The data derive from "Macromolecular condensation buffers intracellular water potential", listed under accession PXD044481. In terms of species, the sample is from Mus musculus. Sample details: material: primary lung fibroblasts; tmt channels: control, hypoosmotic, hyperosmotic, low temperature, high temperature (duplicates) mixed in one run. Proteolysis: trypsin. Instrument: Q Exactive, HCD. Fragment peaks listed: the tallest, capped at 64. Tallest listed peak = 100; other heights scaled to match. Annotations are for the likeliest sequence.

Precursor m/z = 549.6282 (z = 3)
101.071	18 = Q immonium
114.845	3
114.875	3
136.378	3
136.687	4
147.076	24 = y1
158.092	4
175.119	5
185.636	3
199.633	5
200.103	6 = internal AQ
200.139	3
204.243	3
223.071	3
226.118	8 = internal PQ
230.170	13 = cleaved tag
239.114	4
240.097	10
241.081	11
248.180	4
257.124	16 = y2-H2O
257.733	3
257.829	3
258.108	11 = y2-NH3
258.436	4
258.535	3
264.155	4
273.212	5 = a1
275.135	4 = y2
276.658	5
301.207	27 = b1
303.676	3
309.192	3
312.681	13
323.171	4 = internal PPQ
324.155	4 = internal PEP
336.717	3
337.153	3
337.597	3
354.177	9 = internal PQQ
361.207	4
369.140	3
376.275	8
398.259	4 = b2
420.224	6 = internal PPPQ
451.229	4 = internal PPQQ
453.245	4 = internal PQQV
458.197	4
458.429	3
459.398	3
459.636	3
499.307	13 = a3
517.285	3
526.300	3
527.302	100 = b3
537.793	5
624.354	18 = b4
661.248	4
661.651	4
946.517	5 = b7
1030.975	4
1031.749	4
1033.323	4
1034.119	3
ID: [TMT6plex]-APEPPPQQVAQQQ
Confidence: 0.99
Runners-up: -
Modified residues: a TMT 6/10/11-plex tag on the N-terminus
Theoretical neutral mass: 1645.8627 Da
Precursor mass error: +0.1 ppm
Backbone bonds with an ion: 7 of 12
Protein: Chromodomain-helicase-DNA-binding protein 4 (Chd4, Q6PDQ2)
Species: Mus musculus
Precursor neutral mass: 1645.863 Da